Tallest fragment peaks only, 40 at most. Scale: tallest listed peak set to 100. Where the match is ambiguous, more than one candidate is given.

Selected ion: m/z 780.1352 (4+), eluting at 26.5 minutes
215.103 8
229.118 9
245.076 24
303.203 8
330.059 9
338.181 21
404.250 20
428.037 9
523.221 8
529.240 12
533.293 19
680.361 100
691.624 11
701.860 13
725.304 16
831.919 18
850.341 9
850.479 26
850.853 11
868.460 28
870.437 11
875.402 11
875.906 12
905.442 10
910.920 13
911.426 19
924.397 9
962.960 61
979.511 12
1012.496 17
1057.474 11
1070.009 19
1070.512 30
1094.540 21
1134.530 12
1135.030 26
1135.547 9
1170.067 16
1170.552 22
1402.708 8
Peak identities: 303.203 -> y3+, 404.250 -> y4+, 533.293 -> y5+, 680.361 -> y6+, 850.479 -> y8+, 979.511 -> y9+, 1094.540 -> y10+, 868.460 -> b8+, 1402.708 -> b13+, 701.860 -> b13++, 831.919 -> b15++, 905.442 -> b16++, 962.960 -> b17++, 1012.496 -> b18++, 1070.009 -> b19++, 1134.530 -> b20++, 1170.067 -> b21++, 215.103 -> DV internal, 245.076 -> DE internal, 523.221 -> PYFD internal, 1070.512 -> b19++ isotope, 1135.030 -> b20++ isotope
Peptide: ADVPRETVPVNHSPYFDVDEAVFETGVK, 0.90
PTMs: none | Theoretical neutral mass: 3116.5091 Da | Error: +0.8 ppm | Matched intensity: 69% | Backbone bonds with an ion: 13 of 27 | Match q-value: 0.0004 | Precursor neutral mass: 3116.512 Da | Order taken from the database: A1-V8, P9-S13, P14-Y15, G26-K28

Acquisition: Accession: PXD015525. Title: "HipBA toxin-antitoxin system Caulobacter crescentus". Species: Caulobacter vibrioides NA1000. Cells lysed by pressure disruption, TCA/acetone protein precipitation, Lys-C/trypsin digestion, SCX fractionation, Fe-IMAC phosphopeptide enrichment; nano-LC C18 reversed phase, Q Exactive data-dependent MS/MS, positive mode. The sample: strain: NA1000; material: cells; genotype: wild type; time: exponential phase; medium: PYE; extract: SCX fraction, IMAC phosphopeptide enrichment. Proteins were cut into peptides with trypsin. The peptide ions were fragmented by HCD; the mass spectrometer was Q Exactive.